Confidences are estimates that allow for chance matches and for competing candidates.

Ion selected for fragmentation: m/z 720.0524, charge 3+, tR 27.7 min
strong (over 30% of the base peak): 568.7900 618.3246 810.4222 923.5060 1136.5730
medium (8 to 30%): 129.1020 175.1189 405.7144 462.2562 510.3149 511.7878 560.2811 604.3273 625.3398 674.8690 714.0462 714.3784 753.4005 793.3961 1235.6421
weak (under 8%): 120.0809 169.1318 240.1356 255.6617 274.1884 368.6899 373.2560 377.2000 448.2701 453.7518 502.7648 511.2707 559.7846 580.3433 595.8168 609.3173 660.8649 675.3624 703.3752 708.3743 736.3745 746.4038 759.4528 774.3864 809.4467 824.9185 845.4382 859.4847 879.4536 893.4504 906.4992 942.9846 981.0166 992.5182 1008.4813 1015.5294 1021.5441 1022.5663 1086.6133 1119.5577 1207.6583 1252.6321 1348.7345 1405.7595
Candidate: KYRPLTFDDVLGQDHVVR [99%]
Modified residues: none | Calculated monoisotopic mass: 2157.1331 Da | Intensity explained: 85% | Bond coverage: 14 of 17 | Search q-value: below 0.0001 | Protein's organism: Akkermansia muciniphila | Residues the ladder does not order: Y2-R3, P4-T6
Marked peaks: 175.1189 (y1); 274.1884 (y2); 373.2560 (y3); 510.3149 (y4); 255.6617 (y4++); 625.3398 (y5); 753.4005 (y6); 377.2000 (y6++); 810.4222 (y7); 405.7144 (y7++); 923.5060 (y8); 462.2562 (y8++); 1022.5663 (y9); 511.7878 (y9++); 1252.6321 (y11); 1015.5294 (y17++); 448.2701 (b3); 759.4528 (b6); 1021.5441 (b8); 511.2707 (b8++); 1136.5730 (b9); 568.7900 (b9++); 1235.6421 (b10); 618.3246 (b10++); 1348.7345 (b11); 674.8690 (b11++); 1405.7595 (b12); 703.3752 (b12++); 824.9185 (b14++); 893.4504 (b15++); 942.9846 (b16++); 992.5182 (b17++); 736.3745 (y6-NH3); 368.6899 (y6-NH3++); 793.3961 (y7-NH3); 502.7648 (b8-NH3++); 1119.5577 (b9-NH3); 559.7846 (b9-H2O++); 560.2811 (b9-NH3++); 609.3173 (b10-H2O++); 714.0462 (prec-H2O+++); 714.3784 (prec-NH3+++); 120.0809 (immonium F)

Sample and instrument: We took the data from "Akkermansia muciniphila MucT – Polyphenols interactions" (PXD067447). Sample origin: Akkermansia muciniphila ATCC BAA-835. Sample details: strain: MucT (ATCC BAA-835); material: cells; medium: basal medium; treatment: vehicle control; time: 21 h. enzyme=trypsin. Spectra from Orbitrap Exploris 480, fragmentation method HCD.